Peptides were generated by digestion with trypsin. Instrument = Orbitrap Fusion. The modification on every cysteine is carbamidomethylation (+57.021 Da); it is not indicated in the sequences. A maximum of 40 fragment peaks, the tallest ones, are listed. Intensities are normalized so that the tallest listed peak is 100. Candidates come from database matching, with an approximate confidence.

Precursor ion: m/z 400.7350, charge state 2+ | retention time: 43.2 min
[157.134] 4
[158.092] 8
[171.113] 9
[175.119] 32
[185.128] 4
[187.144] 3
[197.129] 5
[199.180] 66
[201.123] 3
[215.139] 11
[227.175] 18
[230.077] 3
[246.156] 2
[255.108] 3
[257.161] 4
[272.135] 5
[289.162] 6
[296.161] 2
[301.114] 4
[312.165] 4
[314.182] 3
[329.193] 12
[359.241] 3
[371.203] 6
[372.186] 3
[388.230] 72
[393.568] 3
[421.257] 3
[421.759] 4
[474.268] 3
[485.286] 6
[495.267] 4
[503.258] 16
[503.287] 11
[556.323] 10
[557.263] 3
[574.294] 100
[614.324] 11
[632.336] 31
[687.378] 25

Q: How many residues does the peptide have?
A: A total of 8 residues.

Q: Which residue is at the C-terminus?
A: It is arginine (R).

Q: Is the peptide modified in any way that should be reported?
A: No reportable modification.

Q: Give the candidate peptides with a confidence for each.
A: LLADGGVR
Match confidence: 99%

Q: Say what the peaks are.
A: 574.29 = y6 | 388.23 = y4 | 199.18 = a2 | 175.12 = y1 | 687.38 = y7 | 227.18 = b2 | 503.26 = y5 | 158.09 = y1-NH3 | 371.20 = y4-NH3 | 157.13 = int LA-CO | 301.11 = int ADGG | 257.16 = y2-NH3 | 185.13 = int LA | 230.08 = int DGG | 557.26 = y6-NH3 | 314.18 = y3-NH3

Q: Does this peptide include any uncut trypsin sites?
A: Zero missed sites.

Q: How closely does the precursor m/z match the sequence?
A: A theoretical m/z of 400.7349 puts the error at +0.3 ppm.